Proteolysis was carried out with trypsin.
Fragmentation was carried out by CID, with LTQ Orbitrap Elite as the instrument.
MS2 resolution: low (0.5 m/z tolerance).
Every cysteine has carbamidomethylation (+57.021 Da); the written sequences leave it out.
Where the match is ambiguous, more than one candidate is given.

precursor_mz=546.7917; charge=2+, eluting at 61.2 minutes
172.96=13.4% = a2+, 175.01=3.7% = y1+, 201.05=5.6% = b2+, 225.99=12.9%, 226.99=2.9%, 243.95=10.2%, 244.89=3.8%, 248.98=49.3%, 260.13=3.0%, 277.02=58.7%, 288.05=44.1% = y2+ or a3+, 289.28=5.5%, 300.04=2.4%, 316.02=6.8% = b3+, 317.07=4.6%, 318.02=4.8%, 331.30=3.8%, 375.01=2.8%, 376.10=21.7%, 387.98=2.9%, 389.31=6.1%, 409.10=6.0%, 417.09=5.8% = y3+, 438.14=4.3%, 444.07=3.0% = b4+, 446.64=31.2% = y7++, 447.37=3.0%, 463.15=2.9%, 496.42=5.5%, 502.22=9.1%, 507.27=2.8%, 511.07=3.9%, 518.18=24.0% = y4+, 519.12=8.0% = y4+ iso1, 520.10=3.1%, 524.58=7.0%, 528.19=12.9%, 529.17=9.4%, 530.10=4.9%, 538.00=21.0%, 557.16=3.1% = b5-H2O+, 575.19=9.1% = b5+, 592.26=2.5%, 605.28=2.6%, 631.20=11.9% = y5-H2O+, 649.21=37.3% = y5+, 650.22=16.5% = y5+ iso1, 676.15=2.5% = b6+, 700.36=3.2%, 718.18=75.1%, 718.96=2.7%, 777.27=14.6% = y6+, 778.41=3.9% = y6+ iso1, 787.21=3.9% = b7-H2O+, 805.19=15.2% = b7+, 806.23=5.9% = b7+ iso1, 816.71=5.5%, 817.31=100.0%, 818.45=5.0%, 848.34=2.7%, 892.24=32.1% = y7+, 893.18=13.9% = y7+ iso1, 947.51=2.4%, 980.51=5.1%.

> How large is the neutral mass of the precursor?
1091.569 Da, found by subtracting 1.00728 from the m/z and multiplying the difference by 2.

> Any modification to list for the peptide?
No modification to report.

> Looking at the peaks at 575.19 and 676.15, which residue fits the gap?
Gap 100.96: threonine (T), residue mass 101.05.

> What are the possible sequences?
TVDKMTELR
Conf.: 99%

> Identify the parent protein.
Large ribosomal subunit protein uL10 (rplJ, P0A7J5), residues 34 to 42.

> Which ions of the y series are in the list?
y1, y3, y4, y5, y6 and y7.